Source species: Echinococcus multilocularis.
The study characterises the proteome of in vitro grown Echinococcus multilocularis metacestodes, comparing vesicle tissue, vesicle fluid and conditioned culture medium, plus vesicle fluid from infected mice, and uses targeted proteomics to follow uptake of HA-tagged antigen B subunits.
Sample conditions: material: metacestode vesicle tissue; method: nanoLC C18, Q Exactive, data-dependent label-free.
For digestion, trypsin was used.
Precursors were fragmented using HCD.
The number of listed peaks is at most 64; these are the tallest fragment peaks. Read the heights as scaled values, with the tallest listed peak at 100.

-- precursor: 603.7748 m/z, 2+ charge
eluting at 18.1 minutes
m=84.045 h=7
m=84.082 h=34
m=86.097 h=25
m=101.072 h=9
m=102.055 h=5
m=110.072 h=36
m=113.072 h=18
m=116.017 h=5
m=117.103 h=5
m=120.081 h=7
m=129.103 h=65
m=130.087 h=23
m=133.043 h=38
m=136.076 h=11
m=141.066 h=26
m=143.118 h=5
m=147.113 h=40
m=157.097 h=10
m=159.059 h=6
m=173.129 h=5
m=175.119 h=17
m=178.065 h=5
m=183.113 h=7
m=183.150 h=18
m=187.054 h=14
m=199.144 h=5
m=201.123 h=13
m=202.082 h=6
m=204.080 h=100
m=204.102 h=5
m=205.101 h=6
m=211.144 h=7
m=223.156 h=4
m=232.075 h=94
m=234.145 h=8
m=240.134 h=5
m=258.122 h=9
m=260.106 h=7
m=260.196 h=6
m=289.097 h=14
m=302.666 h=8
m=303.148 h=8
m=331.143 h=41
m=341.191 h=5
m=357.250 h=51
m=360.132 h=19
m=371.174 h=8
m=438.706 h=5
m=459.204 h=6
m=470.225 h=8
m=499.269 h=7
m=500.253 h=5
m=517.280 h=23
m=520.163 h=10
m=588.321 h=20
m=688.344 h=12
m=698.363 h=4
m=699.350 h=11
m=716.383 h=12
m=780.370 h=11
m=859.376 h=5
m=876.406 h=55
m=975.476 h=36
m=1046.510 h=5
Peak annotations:
  147.113 y1+
  260.196 y2+
  357.250 y3+
  517.280 y4+
  588.321 y5+
  716.383 y6+
  876.406 y7+
  438.706 y7++
  975.476 y8+
  1046.510 y9+
  232.075 b2+
  331.143 b3+
  129.103 y1-H2O+
  130.087 y1-NH3+
  499.269 y4-H2O+
  500.253 y4-NH3+
  699.350 y6-NH3+
  859.376 y7-NH3+
  133.043 a1+
  204.080 a2+
  303.148 a3+
  183.150 internal PI-CO
  211.144 internal PI
  260.106 internal VC(cam)
  289.097 internal C(cam)Q
  360.132 internal C(cam)QA
  371.174 internal C(cam)PI
  459.204 internal AVC(cam)Q
  520.163 internal C(cam)QAC(cam)
  84.045 immonium Q-NH3
  84.082 immonium K-NH3
  86.097 immonium L/I
  101.072 immonium Q
Interpretation: C(cam)AVC(cam)QAC(cam)PIK
Reliability: 99%
Runners-up: -
Mods: carbamidomethylation on C1, carbamidomethylation on C4 and carbamidomethylation on C7 | Theoretical neutral mass: 1205.5355 Da | Precursor mass error: -0.4 ppm | Share of listed intensity explained: 74% | Bond coverage: 9 of 9 | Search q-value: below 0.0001 | Protein match: Dystrophins A:C:F:G:H (EmuJ_000067800, A0A087VXD5) | Organism: Echinococcus multilocularis | Precursor neutral mass: 1205.535 Da | Order not shown by the fragments: none